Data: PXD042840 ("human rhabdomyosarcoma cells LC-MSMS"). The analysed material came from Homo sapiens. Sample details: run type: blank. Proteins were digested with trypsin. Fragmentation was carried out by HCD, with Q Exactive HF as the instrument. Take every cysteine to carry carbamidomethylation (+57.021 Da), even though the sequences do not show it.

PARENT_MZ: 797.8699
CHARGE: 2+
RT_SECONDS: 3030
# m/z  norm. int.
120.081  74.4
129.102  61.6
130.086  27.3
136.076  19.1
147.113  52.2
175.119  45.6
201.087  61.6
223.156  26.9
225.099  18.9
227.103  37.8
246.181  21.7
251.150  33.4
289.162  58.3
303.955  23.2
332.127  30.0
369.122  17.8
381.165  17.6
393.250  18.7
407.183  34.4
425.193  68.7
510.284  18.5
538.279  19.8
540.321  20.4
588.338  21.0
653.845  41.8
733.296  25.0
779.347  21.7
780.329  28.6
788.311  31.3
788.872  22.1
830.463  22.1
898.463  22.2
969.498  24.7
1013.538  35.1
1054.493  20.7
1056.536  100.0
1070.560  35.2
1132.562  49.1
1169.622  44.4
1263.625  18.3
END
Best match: AEMMGNMELAEQLK
How sure: 0.99
Alternatives: nothing close
Monoisotopic mass: 1593.7201 Da
Error: +3.2 ppm
Share of listed intensity explained: 28%
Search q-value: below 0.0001
Protein's organism: Homo sapiens
Peak identities: y1-18 129.102, b2 201.087, y1 147.113, y10 1132.562, b3 332.127, y1-17 130.086, prec-18^2 788.872, y7 830.463, y5 588.338, y9^2 538.279, y11 1263.625